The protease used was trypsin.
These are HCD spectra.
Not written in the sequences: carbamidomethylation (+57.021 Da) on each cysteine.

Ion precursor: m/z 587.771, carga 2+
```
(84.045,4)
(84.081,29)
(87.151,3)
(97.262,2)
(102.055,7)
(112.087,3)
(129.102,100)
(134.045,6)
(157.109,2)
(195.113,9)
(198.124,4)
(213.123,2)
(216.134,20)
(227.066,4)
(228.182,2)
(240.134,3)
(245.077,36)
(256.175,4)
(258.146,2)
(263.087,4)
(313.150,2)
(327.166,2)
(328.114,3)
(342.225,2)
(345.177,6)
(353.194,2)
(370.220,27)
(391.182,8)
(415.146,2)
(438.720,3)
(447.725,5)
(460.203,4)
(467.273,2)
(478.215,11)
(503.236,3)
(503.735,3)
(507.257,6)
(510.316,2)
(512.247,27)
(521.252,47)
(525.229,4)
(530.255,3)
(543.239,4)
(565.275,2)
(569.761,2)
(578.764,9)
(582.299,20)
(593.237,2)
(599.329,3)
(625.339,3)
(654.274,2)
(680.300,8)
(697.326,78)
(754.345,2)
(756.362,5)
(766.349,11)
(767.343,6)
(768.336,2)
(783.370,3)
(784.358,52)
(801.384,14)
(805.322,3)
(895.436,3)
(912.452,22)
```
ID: RVNPDDSKED
Est. probability: 0.99
Formula: C46H75N15O21; Calculated mass: 1173.5262 Da; Precursor neutral mass: 1173.527 Da; Residues whose order the peaks leave open: R1-V2
Ions assigned: [(84.05, "Imm-E-H2O"), (84.08, "Imm-K-NH3"), (102.06, "Imm-E"), (112.09, "Imm-R-NH3"), (134.05, "y1"), (198.12, "int SK-H2O"), (216.13, "int SK"), (228.18, "a2"), (240.13, "int KE-H2O"), (245.08, "y2-H2O"), (256.18, "b2"), (258.15, "int KE"), (263.09, "y2"), (327.17, "int SKE-H2O"), (328.11, "int PDD"), (342.23, "a3"), (345.18, "int SKE"), (353.19, "b3-NH3"), (370.22, "b3"), (391.18, "y3"), (415.15, "int PDDS"), (447.73, "b8-H2O^2"), (460.20, "y4-H2O"), (467.27, "b4"), (478.22, "y4"), (512.25, "b9-H2O^2"), (521.25, "b9^2"), (543.24, "int PDDSK"), (565.28, "b5-NH3"), (578.76, "parent-H2O^2"), (582.30, "b5"), (593.24, "y5"), (680.30, "b6-NH3"), (697.33, "b6"), (756.36, "a7"), (766.35, "b7-H2O"), (784.36, "b7"), (805.32, "y7"), (912.45, "b8")]